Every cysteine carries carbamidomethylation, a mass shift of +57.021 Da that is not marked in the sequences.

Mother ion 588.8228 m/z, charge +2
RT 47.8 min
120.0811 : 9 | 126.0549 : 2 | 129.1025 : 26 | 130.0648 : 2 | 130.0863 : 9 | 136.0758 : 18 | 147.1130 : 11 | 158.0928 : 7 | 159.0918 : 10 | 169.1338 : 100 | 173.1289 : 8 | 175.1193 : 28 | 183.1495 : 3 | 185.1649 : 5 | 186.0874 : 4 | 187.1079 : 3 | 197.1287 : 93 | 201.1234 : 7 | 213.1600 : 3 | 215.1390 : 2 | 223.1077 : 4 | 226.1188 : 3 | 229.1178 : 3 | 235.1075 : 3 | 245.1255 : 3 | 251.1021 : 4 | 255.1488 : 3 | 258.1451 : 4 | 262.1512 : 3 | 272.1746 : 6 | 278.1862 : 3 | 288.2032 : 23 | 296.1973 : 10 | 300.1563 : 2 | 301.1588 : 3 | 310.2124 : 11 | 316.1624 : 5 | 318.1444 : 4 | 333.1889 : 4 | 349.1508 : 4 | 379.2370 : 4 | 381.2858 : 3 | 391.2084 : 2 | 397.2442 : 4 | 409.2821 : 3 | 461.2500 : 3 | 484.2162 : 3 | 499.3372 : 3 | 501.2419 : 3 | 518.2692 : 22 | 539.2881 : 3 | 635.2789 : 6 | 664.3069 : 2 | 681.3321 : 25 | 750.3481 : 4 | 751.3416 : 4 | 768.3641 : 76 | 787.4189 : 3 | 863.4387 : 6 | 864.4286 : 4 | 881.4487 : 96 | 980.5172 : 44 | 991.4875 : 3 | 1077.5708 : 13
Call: VPVLSYGQASR 0.99
Modified residues: none | Formula: C52H85N15O16 | Calculated monoisotopic mass: 1175.6299 Da | Intensity explained: 80% | Cleavages seen: 10 of 10
What each peak is: 175.12 (y_1), 262.15 (y_2), 333.19 (y_3), 461.25 (y_4), 518.27 (y_5), 681.33 (y_6), 768.36 (y_7), 881.45 (y_8), 980.52 (y_9), 1077.57 (y_10), 539.29 (y_10^2+), 197.13 (b_2), 296.20 (b_3), 409.28 (b_4), 158.09 (y_1-NH3), 245.13 (y_2-NH3), 316.16 (y_3-NH3), 501.24 (y_5-NH3), 664.31 (y_6-NH3), 750.35 (y_7-H2O), 751.34 (y_7-NH3), 863.44 (y_8-H2O), 864.43 (y_8-NH3), 278.19 (b_3-H2O), 169.13 (a_2), 381.29 (a_4), 173.13 (int(LS-CO)), 185.16 (int(VL-CO)), 186.09 (int(GQ)), 201.12 (int(LS)), 213.16 (int(VL)), 223.11 (int(SY-CO)), 251.10 (int(SY)), 310.21 (int(PVL)), 349.15 (int(YGQ)), 397.24 (int(PVLS)), 136.08 (imm Y)

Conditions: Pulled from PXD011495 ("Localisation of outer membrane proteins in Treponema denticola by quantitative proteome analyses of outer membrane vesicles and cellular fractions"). Species sampled: Treponema denticola ATCC 35405. The sample: strain: ATCC 35405. The enzyme used for digestion was trypsin. Run on Q Exactive, fragmented with HCD.